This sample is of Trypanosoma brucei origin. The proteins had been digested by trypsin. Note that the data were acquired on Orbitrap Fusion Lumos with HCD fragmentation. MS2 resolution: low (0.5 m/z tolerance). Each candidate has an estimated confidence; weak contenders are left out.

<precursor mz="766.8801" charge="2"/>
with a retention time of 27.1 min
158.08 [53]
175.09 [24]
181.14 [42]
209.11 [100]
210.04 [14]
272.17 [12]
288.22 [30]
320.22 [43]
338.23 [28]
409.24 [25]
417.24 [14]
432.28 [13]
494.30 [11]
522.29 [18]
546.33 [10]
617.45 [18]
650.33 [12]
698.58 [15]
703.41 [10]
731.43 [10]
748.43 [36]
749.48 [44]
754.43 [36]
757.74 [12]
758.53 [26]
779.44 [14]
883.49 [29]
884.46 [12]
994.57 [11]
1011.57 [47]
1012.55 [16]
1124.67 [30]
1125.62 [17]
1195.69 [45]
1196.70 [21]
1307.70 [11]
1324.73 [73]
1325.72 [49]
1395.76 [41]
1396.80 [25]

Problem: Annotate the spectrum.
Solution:
175.09	y1
181.14	a2
209.11	b2
288.22	y2
320.22	b3-18
338.23	b3
409.24	b4
417.24	y3
494.30	a5
522.29	b5
546.33	y4
617.45	y5
650.33	b6
698.58	y12^2
754.43	y6
757.74	parent-18^2
779.44	b7
883.49	y7
884.46	y7 13C
994.57	y8-17
1011.57	y8
1012.55	y8 13C
1124.67	y9
1125.62	y9 13C
1195.69	y10
1196.70	y10 13C
1307.70	y11-17
1324.73	y11
1325.72	y11 13C
1395.76	y12
1396.80	y12 13C

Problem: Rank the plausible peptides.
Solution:
1. HAEALQEHAEELR - 0.99

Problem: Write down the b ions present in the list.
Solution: b2, b3, b4, b5, b6 and b7.

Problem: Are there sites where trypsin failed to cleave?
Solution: The peptide contains none.